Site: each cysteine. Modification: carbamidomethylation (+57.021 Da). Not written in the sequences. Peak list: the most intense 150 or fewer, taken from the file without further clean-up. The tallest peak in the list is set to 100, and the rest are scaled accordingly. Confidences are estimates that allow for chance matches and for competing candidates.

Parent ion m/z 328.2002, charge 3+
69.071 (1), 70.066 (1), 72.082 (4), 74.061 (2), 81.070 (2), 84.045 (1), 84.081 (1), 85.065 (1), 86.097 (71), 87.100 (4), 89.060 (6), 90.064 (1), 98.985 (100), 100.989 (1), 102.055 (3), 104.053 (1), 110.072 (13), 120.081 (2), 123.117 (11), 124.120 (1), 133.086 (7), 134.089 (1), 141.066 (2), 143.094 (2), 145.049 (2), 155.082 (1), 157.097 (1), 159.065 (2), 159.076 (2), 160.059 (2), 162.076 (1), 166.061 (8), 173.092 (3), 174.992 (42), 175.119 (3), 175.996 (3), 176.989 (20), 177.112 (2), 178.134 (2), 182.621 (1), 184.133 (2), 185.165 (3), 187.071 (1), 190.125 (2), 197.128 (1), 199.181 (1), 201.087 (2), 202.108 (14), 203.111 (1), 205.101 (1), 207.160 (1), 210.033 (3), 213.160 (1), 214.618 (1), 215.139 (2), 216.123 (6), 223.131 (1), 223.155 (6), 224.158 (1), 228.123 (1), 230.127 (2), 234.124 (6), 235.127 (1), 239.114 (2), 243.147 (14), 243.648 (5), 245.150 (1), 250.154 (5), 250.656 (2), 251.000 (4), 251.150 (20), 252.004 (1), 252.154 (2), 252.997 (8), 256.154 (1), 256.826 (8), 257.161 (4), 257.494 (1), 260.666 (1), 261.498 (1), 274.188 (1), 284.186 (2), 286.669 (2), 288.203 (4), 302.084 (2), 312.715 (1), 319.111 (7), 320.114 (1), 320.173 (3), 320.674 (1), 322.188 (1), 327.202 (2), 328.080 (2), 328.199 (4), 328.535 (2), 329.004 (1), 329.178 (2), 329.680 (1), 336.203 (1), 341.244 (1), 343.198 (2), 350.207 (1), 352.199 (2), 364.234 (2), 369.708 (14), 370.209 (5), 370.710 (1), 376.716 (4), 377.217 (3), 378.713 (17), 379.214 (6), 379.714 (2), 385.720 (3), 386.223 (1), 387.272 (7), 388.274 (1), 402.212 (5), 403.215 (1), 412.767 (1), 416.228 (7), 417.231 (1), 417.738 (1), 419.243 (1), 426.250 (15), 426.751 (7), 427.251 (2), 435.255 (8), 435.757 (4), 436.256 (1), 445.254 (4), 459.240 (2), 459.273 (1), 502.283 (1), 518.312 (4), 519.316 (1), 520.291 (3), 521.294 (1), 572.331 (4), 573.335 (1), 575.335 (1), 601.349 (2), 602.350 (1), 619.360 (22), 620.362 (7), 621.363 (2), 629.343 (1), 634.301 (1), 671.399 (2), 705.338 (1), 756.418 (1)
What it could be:
* LLHTMLRV | 99%
Mods: none
Molecular formula: C44H79N13O10S
Monoisotopic mass: 981.5794 Da
Mass error: -0.6 ppm
Matched intensity: 34%
Backbone bonds with an ion: 6 of 7
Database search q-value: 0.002
Protein's organism: Cupriavidus necator
Fragment ions: 72.082 -> imm(V); 74.061 -> imm(T); 86.097 -> imm(L/I); 87.100 -> imm(L/I) 13C; 104.053 -> imm(M); 110.072 -> imm(H); 182.621 -> b3++; 199.181 -> a2+; 274.188 -> y2+; 328.199 -> p+++; 328.535 -> p+++ 13C; 352.199 -> internal LHT; 364.234 -> b3+; 369.708 -> y6-H2O++; 370.209 -> y6-H2O++ 13C; 370.710 -> y6-H2O++ 13C2; 378.713 -> y6++; 379.214 -> y6++ 13C; 379.714 -> y6++ 13C2; 387.272 -> y3+; 388.274 -> y3+ 13C; 426.250 -> y7-H2O++; 426.751 -> y7-H2O++ 13C; 427.251 -> y7-H2O++ 13C2; 435.255 -> y7++; 435.757 -> y7++ 13C; 436.256 -> y7++ 13C2; 502.283 -> internal TMLR; 518.312 -> y4+; 519.316 -> y4+ 13C; 601.349 -> y5-H2O+; 602.350 -> y5-H2O+ 13C; 619.360 -> y5+; 620.362 -> y5+ 13C; 621.363 -> y5+ 13C2; 756.418 -> y6+

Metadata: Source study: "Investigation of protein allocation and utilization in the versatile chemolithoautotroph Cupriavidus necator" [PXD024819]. The origin of the sample is Cupriavidus necator H16. Recorded for this sample: strain: H16 (DSM 428); genome: GCA_000009285.2; material: whole cells; setting: chemostat steady state; medium: minimal medium, ammonium limitation (fructose carbon source); dilution rate: 0.25 per hour. Proteins were subjected to digestion with trypsin. The mass spectrometer used was Q Exactive HF, with HCD as the fragmentation method.